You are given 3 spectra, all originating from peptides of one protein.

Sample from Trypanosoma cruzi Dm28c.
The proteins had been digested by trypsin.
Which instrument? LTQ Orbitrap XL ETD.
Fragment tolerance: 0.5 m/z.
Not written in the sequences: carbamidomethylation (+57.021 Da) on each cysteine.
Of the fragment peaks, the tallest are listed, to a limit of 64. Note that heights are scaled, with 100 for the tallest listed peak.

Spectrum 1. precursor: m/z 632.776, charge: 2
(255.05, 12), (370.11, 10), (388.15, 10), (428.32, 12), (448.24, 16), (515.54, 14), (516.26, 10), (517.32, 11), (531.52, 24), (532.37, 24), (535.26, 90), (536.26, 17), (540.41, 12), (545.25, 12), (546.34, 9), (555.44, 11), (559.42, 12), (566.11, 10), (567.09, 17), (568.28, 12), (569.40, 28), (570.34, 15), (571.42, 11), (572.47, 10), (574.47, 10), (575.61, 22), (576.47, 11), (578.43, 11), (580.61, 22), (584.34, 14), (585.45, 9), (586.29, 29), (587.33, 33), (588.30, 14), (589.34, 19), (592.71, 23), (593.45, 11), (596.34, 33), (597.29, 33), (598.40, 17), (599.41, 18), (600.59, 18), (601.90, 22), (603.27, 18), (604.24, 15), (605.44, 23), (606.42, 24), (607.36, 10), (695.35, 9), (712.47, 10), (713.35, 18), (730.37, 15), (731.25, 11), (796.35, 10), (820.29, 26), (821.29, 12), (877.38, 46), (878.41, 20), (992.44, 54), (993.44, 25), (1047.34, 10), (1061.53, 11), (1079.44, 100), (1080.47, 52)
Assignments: 448.24 y4, 535.26 y5 +S, 820.29 y7 +WV, 877.38 y8 +G, 992.44 y9 +D, 1079.44 y10 +S, 540.41 y10++, 388.15 b4, 730.37 b7 +GWV, 1047.34 b10 +SDD, 255.05 b3-H2O, 370.11 b4-H2O, 536.26 y5 13C, 821.29 y7 13C, 878.41 y8 13C, 993.44 y9 13C, 1080.47 y10 13C
Interpretation: NASDGWVSDDAK
Assignment confidence: very high, 99%

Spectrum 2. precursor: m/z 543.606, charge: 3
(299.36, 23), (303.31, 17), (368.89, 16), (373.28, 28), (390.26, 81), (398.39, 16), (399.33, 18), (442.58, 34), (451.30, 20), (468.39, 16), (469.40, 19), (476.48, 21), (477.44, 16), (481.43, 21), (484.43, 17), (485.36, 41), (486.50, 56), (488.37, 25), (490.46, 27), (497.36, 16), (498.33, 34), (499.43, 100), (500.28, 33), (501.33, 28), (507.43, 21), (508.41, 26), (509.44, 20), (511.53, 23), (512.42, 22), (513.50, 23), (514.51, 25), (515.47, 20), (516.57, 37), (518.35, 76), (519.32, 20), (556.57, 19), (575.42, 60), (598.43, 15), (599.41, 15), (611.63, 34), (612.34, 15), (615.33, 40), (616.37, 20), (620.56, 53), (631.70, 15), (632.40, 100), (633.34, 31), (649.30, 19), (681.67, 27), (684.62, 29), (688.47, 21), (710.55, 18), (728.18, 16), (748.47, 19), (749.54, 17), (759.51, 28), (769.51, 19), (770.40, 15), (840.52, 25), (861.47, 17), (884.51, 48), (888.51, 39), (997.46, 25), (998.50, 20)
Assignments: 303.31 y2 +QR, 390.26 y3 +S, 518.35 y4 +Q, 632.40 y5 +N, 398.39 b3 +FLH, 769.51 b6 +ELE, 884.51 b7 +D, 442.58 b7++, 997.46 b8 +L, 499.43 b8++, 556.57 b9++ +N, 620.56 b10++ +Q, 728.18 b12++ +SQ, 373.28 y6++ or y3-NH3, 519.32 y4 13C, 633.34 y5 13C, 998.50 b8 13C
Interpretation: FLHELEDLNQSQR
Assignment confidence: very high, 99%

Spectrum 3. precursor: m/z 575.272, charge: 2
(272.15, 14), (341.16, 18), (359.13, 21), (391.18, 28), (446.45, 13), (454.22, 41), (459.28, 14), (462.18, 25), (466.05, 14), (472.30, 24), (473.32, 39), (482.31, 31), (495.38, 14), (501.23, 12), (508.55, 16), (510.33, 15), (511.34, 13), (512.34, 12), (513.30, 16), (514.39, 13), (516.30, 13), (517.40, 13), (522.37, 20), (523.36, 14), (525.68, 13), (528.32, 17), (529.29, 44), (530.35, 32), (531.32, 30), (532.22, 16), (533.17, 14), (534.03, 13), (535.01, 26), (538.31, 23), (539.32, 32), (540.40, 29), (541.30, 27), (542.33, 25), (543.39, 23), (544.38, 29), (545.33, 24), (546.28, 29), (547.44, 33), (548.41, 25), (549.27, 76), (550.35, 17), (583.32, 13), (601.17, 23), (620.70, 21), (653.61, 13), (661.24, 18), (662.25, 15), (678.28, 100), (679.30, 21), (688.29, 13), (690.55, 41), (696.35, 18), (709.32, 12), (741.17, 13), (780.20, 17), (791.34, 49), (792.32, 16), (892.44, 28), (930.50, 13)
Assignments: 391.18 y3 +SER, 462.18 y4 +A, 549.27 y5 +S, 678.28 y6 +E, 791.34 y7 +L, 892.44 y8 +T, 482.31 y9++ +A, 359.13 b4, 472.30 b5 +L, 688.29 b7 +ES, 661.24 y6-NH3, 341.16 b4-H2O, 454.22 b5-H2O, 550.35 y5 13C, 679.30 y6 13C, 792.32 y7 13C
Interpretation: DAATLESASER
Assignment confidence: very high, 99%

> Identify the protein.
ARM-like helical domain-containing protein (TCDM_01035, V5BAD3).

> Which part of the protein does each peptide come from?
FLHELEDLNQSQR (37-49), DAATLESASER (223-233), NASDGWVSDDAK (1088-1099).

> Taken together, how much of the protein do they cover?
3% (36 of 1106 residues).